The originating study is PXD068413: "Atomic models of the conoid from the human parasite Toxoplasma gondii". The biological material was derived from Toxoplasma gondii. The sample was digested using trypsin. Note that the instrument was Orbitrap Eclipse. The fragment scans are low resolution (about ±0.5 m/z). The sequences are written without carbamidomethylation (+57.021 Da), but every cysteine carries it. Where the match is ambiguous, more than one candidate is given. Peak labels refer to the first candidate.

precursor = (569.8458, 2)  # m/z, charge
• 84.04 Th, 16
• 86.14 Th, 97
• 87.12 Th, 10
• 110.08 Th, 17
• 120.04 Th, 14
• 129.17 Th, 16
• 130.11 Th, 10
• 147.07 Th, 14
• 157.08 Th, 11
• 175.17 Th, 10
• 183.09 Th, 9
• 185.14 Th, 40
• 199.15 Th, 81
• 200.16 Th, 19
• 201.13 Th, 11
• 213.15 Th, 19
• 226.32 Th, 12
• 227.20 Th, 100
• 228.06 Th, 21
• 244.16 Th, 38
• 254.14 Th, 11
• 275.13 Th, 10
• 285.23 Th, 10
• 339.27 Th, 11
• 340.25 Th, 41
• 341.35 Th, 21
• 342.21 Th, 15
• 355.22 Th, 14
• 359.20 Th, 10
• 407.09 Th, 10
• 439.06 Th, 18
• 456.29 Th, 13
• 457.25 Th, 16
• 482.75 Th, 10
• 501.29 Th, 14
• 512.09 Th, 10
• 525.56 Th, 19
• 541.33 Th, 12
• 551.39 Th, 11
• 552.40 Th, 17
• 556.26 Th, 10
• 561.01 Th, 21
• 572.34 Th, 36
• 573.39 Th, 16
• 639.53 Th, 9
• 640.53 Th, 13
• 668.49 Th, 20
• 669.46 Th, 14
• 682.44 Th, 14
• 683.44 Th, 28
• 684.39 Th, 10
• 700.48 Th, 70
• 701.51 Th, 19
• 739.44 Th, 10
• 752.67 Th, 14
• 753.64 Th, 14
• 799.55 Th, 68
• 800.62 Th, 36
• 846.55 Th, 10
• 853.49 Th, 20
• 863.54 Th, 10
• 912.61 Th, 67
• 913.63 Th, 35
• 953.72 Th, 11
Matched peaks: {"y1 +K": 147.07, "y2 +P": 244.16, "y4 +EQ": 501.29, "y5 +A": 572.34, "y6 +Q": 700.48, "y7 +V": 799.55, "y8 +L": 912.61, "b2 +LL": 227.20, "b3 +L": 340.25, "y1-H2O": 129.17, "y3-NH3": 355.22, "a2": 199.15, "p-H2O++": 561.01, "y5 M+1": 573.39, "y6 M+1": 701.51, "y7 M+1": 800.62, "y8 M+1": 913.63}
Putative peptide: LLLVQAEQPK
Assignment confidence: very high, 99%
Mods: none
Chemical formula: C52H91N13O15
Monoisotopic mass: 1137.6758 Da
Precursor mass error: +1.1 ppm
Explained intensity: 48%
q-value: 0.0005
Protein: Tic22-like family protein (TGME49_286050, S8FBL1)
Residues: 483-492